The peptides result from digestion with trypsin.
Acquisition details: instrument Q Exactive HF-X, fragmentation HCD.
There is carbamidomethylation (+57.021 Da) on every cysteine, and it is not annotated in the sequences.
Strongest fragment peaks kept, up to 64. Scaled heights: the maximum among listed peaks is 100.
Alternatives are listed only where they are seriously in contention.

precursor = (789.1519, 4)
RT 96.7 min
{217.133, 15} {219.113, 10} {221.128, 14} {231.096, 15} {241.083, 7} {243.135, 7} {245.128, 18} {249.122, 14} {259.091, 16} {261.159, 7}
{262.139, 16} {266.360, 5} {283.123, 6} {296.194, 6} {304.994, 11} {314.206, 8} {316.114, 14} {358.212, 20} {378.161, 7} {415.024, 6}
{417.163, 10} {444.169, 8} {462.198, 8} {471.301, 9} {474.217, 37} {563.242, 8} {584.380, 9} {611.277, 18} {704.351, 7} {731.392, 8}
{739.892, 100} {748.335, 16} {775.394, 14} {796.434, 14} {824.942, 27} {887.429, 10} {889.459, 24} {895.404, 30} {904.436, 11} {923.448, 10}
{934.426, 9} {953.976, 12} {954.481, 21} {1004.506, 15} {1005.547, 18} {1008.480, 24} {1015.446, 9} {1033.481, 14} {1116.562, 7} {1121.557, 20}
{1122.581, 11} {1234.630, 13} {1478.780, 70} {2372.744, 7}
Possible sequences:
- VITFENAEELTEEGIPFLLLFHHPDDK (confidence 99%)
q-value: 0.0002
Labelled peaks: int. PF-CO at 217.13, int. TF-CO at 221.13, int. TE at 231.10, int. PF at 245.13, int. TF at 249.12, int. EE at 259.09, int. FL at 261.16, y2 at 262.14, b3-H2O at 296.19, b3 at 314.21, int. EEG at 316.11, int. IPF at 358.21, int. TFE at 378.16, int. ENAE at 444.17, int. FENA at 462.20, y4 at 474.22, int. PFLLL at 584.38, y5 at 611.28, b6 at 704.35, y12++ at 739.89, y6 at 748.34, b7 at 775.39, y13++ at 796.43, y14++ at 824.94, y15++ at 889.46, y7 at 895.40, b8 at 904.44, y16++ at 953.98, y16++ isotope at 954.48, y17++ at 1004.51, y8 at 1008.48, b9 at 1033.48, y19-H2O++ at 1116.56, y9 at 1121.56, y10 at 1234.63, y12 at 1478.78